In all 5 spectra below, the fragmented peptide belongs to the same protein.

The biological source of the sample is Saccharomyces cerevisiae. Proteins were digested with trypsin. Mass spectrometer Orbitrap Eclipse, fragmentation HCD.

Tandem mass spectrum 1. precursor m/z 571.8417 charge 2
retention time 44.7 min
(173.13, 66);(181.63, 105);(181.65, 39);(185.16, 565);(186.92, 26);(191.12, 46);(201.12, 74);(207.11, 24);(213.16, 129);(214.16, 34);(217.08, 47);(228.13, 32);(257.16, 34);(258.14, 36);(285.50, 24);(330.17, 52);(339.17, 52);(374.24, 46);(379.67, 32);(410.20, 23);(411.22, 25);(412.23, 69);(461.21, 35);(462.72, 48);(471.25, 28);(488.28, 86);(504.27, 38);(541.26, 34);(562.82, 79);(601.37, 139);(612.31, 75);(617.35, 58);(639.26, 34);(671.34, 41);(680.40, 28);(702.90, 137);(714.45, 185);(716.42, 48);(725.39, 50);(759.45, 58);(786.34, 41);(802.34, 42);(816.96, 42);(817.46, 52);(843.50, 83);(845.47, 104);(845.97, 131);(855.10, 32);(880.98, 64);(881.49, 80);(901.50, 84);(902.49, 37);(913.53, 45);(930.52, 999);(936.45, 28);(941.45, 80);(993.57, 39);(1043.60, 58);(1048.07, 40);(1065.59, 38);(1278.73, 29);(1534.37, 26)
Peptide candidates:
- VISEILNNIK: 0.99
Peak identities:
173.13: internal IS-CO
185.16: a2
201.12: internal IS
213.16: b2
217.08: internal SE
330.17: internal ISE
374.24: y3
411.22: b4-H2O
471.25: y4-NH3
488.28: y4
601.37: y5
714.45: y6
843.50: y7
930.52: y8
1043.60: y9

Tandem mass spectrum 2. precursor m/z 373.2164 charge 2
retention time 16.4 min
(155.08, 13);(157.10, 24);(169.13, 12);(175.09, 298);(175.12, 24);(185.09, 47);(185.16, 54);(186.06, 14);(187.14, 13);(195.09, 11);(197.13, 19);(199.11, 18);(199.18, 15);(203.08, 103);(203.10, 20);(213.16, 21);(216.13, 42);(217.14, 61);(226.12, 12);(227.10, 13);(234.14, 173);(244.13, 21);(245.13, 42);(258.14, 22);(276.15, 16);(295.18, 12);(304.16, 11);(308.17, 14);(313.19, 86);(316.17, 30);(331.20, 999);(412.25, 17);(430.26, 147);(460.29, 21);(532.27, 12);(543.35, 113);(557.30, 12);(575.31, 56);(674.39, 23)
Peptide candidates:
- AMLVPSK: 0.99
Peak identities:
157.10: internal PS-CO
169.13: internal VP-CO
175.09: a2
185.09: internal PS
185.16: internal LV-CO
197.13: internal VP
203.08: b2
213.16: internal LV
216.13: y2-H2O
217.14: internal ML-CO
234.14: y2
245.13: internal ML
313.19: y3-H2O
316.17: b3
331.20: y3
412.25: y4-H2O
430.26: y4
543.35: y5
674.39: y6

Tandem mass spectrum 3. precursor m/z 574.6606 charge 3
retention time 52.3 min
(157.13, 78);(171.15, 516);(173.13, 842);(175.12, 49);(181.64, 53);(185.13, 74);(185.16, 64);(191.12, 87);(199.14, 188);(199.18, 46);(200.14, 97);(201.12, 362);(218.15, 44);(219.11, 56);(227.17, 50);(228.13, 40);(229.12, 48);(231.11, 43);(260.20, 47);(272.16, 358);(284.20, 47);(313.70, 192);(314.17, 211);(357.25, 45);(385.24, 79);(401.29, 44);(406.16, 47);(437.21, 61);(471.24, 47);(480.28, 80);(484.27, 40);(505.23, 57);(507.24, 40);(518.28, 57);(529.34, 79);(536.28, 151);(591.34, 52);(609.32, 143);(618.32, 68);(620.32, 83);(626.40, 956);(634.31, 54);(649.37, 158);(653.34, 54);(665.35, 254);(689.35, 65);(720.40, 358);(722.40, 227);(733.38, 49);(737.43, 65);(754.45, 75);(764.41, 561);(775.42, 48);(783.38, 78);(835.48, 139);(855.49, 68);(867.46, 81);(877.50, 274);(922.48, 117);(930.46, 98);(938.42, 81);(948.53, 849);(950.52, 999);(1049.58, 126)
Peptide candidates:
- AIHDVLAFTQPQLLR: 0.99
Peak identities:
157.13: a2
175.12: y1
185.13: b2
219.11: b4++
284.20: internal VLA
313.70: y5++
401.29: y3
437.21: b4
518.28: b5-H2O
529.34: y4
536.28: b5
626.40: y5
649.37: b6
720.40: b7
737.43: y6-NH3
754.45: y6
855.49: y7
867.46: b8
950.52: b9-H2O

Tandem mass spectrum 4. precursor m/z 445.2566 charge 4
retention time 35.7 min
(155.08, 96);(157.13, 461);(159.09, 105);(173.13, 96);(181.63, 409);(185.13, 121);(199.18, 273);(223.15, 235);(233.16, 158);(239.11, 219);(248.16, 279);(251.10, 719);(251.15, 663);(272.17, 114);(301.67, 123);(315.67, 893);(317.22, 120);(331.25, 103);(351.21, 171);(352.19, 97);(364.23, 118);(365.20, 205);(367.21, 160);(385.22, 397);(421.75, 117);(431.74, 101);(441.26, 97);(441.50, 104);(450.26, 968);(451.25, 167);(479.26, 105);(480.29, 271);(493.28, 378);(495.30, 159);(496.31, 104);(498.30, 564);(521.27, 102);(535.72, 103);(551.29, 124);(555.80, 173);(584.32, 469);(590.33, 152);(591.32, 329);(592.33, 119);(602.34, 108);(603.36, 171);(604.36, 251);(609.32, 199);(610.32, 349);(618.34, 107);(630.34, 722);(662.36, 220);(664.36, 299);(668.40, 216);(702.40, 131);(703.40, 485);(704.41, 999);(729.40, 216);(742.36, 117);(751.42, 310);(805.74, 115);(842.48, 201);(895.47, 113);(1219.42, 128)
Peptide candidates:
- HLIEHVLGPNGLLHTK: 0.99
Peak identities:
155.08: internal GP
223.15: a2
239.11: internal HT
248.16: y2
251.15: b2
315.67: b5++
352.19: internal LHT
364.23: b3
365.20: b6++
367.21: y3-H2O
385.22: y3
421.75: b7++
431.74: y8-NH3++
441.26: b8-H2O++
450.26: b8++
479.26: internal IEHV
480.29: y4-H2O
493.28: b4
498.30: y4
555.80: b10++
584.32: b11++
602.34: a5
630.34: b5
668.40: y6
729.40: b6
842.48: b7

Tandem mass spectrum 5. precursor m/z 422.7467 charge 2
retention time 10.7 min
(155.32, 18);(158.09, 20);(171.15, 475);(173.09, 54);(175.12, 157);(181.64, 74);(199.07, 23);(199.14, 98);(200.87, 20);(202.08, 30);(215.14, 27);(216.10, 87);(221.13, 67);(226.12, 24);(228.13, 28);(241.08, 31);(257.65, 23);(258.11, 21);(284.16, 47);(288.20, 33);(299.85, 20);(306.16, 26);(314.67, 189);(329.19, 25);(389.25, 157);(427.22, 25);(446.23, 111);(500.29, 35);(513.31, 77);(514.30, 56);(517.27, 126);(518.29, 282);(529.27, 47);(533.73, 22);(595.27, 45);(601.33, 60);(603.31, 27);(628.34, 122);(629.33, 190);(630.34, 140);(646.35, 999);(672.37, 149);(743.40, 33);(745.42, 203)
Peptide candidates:
- VVQETIR: 0.99
Peak identities:
158.09: y1-NH3
171.15: a2
175.12: y1
199.14: b2
215.14: internal TI
228.13: internal VQ
258.11: internal QE
288.20: y2
314.67: y5-H2O++
389.25: y3
500.29: y4-H2O
518.29: y4
628.34: y5-H2O
629.33: y5-NH3
646.35: y5
745.42: y6
Probably mixed in: TAASPIER (2+, m/z 422.73): b2 173.09, y4 514.30, y5 601.33, y6 672.37, y7 743.40

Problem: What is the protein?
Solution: Metal resistance protein YCF1 (YCF1, P39109).